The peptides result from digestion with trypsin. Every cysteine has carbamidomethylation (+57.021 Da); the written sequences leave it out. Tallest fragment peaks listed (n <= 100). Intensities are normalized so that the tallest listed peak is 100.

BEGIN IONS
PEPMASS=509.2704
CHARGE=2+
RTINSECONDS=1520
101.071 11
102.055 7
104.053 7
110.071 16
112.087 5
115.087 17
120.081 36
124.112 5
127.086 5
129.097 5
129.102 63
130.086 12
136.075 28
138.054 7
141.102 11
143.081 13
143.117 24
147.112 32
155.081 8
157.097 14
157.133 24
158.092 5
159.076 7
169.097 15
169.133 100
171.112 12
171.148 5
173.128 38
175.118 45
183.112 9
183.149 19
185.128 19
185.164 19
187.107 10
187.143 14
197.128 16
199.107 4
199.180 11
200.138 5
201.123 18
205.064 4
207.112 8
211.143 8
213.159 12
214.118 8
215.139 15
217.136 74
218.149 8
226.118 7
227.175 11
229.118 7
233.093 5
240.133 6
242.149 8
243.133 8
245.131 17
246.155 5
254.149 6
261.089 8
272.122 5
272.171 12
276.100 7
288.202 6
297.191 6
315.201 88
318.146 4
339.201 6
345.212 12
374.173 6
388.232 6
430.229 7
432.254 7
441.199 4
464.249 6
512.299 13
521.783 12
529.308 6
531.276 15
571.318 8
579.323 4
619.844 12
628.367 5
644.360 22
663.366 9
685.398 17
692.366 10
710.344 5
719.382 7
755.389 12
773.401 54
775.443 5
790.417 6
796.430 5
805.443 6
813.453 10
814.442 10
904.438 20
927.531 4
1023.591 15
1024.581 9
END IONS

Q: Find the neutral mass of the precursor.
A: The calculation (m/z − 1.00728) × 2 returns 1016.526 Da.

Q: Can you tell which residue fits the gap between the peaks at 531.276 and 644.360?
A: The two peaks differ by 113.084; this matches leucine or isoleucine (L/I), residue mass 113.084.

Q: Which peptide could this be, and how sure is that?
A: LMELTDPAK [0.99]

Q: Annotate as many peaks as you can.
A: 102.055 -> immonium E; 104.053 -> immonium M; 129.102 -> y1-H2O; 130.086 -> y1-NH3; 147.112 -> y1; 200.138 -> y2-H2O; 201.123 -> y2-NH3; 217.136 -> a2; 218.149 -> y2; 245.131 -> b2; 297.191 -> y3-H2O; 315.201 -> y3; 374.173 -> b3; 430.229 -> y4; 531.276 -> y5; 644.360 -> y6; 755.389 -> y7-H2O; 773.401 -> y7; 904.438 -> y8

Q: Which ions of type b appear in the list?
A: b2 and b3.

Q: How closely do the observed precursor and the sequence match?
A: The computed m/z is 509.2679; the error is therefore +4.9 ppm.

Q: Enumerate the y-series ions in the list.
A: y1, y2, y3, y4, y5, y6, y7 and y8.

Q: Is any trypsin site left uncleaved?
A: There are none.